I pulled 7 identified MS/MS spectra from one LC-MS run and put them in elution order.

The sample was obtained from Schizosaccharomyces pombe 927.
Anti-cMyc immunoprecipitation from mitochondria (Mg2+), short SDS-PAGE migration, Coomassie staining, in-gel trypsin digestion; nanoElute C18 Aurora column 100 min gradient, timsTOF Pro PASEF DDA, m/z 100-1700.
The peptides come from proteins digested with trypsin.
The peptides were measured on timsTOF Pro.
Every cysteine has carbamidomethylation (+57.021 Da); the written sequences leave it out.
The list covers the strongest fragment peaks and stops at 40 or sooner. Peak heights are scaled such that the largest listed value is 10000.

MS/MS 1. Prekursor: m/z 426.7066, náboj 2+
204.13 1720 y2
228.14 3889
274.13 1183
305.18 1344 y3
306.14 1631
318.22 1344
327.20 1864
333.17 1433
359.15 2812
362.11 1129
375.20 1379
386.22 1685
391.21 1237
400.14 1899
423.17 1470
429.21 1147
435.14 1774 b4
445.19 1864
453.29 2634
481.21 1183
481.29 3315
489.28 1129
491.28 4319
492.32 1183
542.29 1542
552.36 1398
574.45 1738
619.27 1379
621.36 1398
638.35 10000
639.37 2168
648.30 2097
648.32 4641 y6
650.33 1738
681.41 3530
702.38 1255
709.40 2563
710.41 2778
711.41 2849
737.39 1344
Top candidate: GFDDITGK
Certainty: fairly high, 90%
Not ruled out: none
Formula: C37H57N9O14 | Calculated mass: 851.4025 Da | Matched intensity: 11% | Cleavages seen: 4 of 7 | Protein's organism: Schizosaccharomyces pombe

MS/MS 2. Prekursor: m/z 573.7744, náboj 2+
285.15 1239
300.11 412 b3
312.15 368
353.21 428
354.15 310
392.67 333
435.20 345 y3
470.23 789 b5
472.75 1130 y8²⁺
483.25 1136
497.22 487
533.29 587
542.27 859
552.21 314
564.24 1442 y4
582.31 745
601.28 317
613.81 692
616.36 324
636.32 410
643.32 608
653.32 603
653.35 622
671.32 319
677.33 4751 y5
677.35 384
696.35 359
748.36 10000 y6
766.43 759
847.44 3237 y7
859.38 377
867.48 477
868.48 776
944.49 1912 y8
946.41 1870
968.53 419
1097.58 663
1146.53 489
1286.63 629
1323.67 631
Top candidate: SDPVAIEEMR
Certainty: high, 99%
Not ruled out: none
Formula: C47H79N13O18S | Calculated mass: 1145.5387 Da | Matched intensity: 56% | Cleavages seen: 6 of 9 | Protein's organism: Schizosaccharomyces pombe

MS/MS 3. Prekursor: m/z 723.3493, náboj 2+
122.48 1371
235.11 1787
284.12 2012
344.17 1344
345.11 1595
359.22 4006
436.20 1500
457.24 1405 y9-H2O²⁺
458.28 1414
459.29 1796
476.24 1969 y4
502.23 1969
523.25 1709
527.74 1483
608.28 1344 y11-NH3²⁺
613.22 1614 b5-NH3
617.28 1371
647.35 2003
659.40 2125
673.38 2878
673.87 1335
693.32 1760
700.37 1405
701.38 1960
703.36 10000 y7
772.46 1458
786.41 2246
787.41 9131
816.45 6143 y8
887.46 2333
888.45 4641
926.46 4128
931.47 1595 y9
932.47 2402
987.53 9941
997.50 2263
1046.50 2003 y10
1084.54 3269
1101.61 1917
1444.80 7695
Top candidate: VNWDDIGGLEEAK
Certainty: fairly high, 90%
Not ruled out: none
Formula: C63H96N16O23 | Calculated mass: 1444.6834 Da | Matched intensity: 23% | Cleavages seen: 5 of 12 | Protein's organism: Schizosaccharomyces pombe

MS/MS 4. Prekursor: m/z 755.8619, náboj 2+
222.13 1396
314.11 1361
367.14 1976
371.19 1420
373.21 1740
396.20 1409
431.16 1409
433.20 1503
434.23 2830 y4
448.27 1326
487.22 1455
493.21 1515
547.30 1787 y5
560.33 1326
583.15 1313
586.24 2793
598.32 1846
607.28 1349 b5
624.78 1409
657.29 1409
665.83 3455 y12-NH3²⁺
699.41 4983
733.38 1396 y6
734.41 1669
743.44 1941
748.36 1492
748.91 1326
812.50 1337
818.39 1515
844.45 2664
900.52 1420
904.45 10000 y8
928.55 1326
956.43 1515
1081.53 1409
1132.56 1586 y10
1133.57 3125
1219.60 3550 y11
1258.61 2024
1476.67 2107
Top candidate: YQSDIGNWLDATK
Certainty: high, 99%
Not ruled out: none
Formula: C67H99N17O23 | Calculated mass: 1509.7100 Da | Matched intensity: 31% | Cleavages seen: 6 of 12 | Protein's organism: Schizosaccharomyces pombe

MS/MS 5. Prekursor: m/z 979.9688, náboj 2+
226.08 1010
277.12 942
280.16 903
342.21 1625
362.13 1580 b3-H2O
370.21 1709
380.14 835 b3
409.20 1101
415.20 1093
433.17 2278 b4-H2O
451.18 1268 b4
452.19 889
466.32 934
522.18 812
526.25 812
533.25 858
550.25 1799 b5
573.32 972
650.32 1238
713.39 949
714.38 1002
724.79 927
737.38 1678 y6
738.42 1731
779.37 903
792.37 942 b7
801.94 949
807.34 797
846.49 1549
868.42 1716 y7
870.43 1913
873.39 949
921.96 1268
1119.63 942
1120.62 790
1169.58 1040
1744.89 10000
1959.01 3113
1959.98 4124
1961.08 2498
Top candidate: ESYAVQNDAIMNFETVK
Certainty: fairly high, 90%
Not ruled out: none
Formula: C85H131N21O30S | Calculated mass: 1957.9091 Da | Matched intensity: 19% | Cleavages seen: 6 of 16 | Protein's organism: Schizosaccharomyces pombe

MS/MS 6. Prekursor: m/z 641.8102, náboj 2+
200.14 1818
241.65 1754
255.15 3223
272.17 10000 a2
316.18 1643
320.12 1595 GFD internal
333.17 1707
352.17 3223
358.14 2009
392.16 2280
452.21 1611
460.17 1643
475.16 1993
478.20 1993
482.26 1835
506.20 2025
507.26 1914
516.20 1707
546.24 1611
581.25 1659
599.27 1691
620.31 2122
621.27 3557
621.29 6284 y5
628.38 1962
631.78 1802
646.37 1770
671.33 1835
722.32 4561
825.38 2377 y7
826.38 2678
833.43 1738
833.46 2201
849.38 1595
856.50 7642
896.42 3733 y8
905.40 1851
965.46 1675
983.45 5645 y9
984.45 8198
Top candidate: WLSAGFDMIDK
Certainty: fairly high, 90%
Not ruled out: none
Formula: C59H87N13O17S | Calculated mass: 1281.6064 Da | Matched intensity: 26% | Cleavages seen: 4 of 10 | Protein's organism: Schizosaccharomyces pombe

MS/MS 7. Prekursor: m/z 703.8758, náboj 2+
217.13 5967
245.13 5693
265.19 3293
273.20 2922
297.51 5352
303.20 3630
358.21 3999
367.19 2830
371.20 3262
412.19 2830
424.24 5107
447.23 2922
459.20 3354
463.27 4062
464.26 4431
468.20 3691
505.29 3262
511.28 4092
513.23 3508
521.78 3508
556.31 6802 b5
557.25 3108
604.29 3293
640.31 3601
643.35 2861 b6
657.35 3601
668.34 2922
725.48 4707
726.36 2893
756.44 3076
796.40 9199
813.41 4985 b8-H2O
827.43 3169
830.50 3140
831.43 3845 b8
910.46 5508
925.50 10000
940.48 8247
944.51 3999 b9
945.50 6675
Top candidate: LQVNTSTSLPFIS
Certainty: fairly high, 90%
Not ruled out: none
Formula: C63H103N15O21 | Calculated mass: 1405.7453 Da | Matched intensity: 13% | Cleavages seen: 4 of 12 | Protein's organism: Schizosaccharomyces pombe